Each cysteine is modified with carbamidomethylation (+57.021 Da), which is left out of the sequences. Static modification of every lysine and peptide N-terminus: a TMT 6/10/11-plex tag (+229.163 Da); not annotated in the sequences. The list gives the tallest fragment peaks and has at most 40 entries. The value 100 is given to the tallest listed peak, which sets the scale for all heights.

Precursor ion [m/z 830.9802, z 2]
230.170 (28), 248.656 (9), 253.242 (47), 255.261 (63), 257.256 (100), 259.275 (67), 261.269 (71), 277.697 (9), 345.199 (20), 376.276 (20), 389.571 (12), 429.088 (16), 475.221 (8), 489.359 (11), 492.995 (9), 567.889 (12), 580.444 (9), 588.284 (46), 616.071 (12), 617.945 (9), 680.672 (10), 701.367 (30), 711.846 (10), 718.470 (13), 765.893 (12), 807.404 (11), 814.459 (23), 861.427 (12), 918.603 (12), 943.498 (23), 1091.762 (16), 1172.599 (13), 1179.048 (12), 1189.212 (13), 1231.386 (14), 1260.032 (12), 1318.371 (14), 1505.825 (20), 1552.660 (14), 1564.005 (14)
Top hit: DQDLLEQTLK - very high
Chemical formula: C67[13C]8H127N15[15N]2O24
Calculated monoisotopic mass: 1659.9449 Da
Share of listed intensity explained: 26%
Bonds covered: 7 of 9
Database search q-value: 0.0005
Fragment assignments: b(3)+ = 588.284 | b(4)+ = 701.367 | intact tag = 230.170 | b(6)+ = 943.498 | b(5)+ = 814.459 | b(1)+ = 345.199 | y(1)+ = 376.276 | y(4)+ = 718.470 | b(8)+ = 1172.599 | y(2)+ = 489.359

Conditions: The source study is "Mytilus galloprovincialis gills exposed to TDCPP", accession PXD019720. The sample material stems from Mytilus galloprovincialis. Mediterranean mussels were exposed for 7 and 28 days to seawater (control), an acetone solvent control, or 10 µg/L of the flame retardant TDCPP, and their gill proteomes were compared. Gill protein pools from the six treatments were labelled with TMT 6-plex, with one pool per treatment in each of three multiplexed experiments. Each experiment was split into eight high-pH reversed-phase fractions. The sample: run type: fraction series; material: gills; mixed conditions: control, solvent control (acetone) and TDCPP 10 µg/L at 7 and 28 days; extract: high pH reversed-phase peptide fraction; fraction: fraction 3. Digestion of the proteins employed trypsin. MS instrument: LTQ Orbitrap Elite.